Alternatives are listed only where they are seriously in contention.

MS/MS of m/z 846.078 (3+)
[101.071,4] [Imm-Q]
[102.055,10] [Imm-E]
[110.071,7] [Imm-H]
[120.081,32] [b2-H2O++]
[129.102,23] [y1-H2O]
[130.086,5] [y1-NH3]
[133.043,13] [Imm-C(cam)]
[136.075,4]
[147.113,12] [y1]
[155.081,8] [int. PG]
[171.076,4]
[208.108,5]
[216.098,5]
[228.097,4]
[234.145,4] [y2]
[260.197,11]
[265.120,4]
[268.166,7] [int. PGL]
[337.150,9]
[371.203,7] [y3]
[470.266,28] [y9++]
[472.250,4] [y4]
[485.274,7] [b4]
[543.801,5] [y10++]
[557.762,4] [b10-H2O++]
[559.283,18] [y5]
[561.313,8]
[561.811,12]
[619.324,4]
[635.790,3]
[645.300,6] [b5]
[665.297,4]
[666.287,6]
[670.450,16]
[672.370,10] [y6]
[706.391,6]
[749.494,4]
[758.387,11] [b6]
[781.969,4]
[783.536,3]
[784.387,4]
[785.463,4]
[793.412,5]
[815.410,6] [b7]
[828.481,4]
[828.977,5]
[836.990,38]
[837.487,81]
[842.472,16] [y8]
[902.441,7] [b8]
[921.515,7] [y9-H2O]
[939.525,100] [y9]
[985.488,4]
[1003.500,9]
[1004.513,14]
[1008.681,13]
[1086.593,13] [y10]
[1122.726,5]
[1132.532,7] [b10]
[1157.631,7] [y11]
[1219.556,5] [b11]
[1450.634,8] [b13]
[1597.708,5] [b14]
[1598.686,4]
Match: KQDIC(cam)LGSTESC(cam)AFPGLISTHSK
Estimated probability: 99%
PTMs: carbamidomethylation on C5 and carbamidomethylation on C12 | Intensity explained: 57% | Cleavages seen: 17 of 22 | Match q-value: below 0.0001 | Order not shown by the fragments: K1-I4, T9-E10, G16-L17
Likely also present: QPQSQNPKLPLSILK (2+), giving y2 260.20, y6 670.45, y7 783.54, y9 1008.68, y10 1122.73

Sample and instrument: Proteins were subjected to digestion with trypsin. Spectra from Orbitrap Exploris 480.